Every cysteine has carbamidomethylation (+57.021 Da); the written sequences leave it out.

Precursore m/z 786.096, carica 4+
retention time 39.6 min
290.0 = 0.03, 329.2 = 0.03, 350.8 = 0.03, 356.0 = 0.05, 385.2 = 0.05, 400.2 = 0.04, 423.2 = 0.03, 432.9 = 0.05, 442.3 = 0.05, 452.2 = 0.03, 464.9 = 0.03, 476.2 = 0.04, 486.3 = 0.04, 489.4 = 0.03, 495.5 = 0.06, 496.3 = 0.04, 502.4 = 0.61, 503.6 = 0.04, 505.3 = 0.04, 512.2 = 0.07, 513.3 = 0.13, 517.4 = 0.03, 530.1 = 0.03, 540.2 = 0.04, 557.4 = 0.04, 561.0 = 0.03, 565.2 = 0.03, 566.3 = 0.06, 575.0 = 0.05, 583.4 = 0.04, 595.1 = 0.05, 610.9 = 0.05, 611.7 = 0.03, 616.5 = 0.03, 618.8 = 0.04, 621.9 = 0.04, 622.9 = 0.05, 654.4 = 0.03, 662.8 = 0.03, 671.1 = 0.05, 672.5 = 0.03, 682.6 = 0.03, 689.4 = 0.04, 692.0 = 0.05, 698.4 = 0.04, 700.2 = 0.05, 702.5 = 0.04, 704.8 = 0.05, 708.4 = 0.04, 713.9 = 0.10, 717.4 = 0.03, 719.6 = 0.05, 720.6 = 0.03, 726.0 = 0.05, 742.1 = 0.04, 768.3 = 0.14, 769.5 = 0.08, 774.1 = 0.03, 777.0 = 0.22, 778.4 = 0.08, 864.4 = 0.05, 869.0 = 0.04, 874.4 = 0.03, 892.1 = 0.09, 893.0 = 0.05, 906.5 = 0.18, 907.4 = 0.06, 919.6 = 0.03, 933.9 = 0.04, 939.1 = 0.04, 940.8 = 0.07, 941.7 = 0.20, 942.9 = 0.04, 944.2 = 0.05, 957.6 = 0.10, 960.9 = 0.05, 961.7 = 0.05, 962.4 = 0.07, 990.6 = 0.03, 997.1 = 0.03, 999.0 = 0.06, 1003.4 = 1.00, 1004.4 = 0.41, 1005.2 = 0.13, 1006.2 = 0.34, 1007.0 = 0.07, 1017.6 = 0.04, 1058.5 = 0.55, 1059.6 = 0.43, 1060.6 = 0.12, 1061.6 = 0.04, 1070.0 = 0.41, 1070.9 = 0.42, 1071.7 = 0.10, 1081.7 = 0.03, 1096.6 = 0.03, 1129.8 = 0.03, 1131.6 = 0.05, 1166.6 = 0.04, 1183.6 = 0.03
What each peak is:
476.2	y4
502.4	y9++
713.9	b19+++
777.0	y7
892.1	b16++
906.5	y8
907.4	y8 isotope
941.7	b17++
1003.4	y9
1004.4	y9 isotope
1006.2	b18++
1070.0	b19++
1131.6	y10
Possible peptides: {"GKNICEGGEEM[+15.9949]DNKFGVEQPEGDEDLTK": "90%"}
Chemical formula: C128H201N35O53S2; Calculated monoisotopic mass: 3140.3550 Da; Cleavages seen: 7 of 27; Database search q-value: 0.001; Protein match: DNA-directed RNA polymerase II subunit RPB1 (POLR2A, P24928); Order not fixed by the main ion series: G1-G16, G22-E24, D25-K28

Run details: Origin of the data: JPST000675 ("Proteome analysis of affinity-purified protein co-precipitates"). The sample was taken from Homo sapiens. Sample conditions: strain: HEK293T; material: nucleosome/chromatin fraction; extract: affinity purification. Proteins were digested with trypsin. Fragment masses are of low resolution, good to about 0.5 m/z.